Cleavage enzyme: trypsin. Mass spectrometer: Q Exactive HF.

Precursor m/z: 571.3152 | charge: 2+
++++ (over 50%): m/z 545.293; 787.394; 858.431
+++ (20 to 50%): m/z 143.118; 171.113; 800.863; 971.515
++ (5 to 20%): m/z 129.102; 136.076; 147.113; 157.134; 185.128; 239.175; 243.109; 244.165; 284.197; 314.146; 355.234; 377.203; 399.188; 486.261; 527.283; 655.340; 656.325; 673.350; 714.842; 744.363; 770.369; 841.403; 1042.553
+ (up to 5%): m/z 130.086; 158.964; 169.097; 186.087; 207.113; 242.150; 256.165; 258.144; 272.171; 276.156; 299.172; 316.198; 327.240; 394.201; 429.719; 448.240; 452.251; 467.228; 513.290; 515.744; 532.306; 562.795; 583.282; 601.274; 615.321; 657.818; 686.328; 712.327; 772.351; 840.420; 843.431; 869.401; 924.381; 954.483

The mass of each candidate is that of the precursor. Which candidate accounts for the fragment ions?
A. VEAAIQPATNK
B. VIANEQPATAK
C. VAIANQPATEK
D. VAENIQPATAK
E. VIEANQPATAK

Result: C, VAIANQPATEK.

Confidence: secure, 99%
Interpreted peaks:
129.102 → y1-H2O
130.086 → y1-NH3
143.118 → a2
147.113 → y1
157.134 → int AI-CO
169.097 → int PA
171.113 → b2
185.128 → int AI
186.087 → int AN
243.109 → int NQ
256.165 → int AIA
258.144 → y2-H2O
276.156 → y2
284.197 → b3
299.172 → int IAN
314.146 → int ANQ
327.240 → a4
355.234 → b4
377.203 → y3
394.201 → y7^2
399.188 → int PATE
429.719 → y8^2
448.240 → y4
452.251 → b5-NH3
486.261 → y9^2
527.283 → y5-H2O
545.293 → y5
562.795 → precursor-NH3^2
655.340 → y6-H2O
656.325 → y6-NH3
673.350 → y6
770.369 → y7-NH3
787.394 → y7
840.420 → y8-H2O
841.403 → y8-NH3
858.431 → y8
954.483 → y9-NH3
971.515 → y9
1042.553 → y10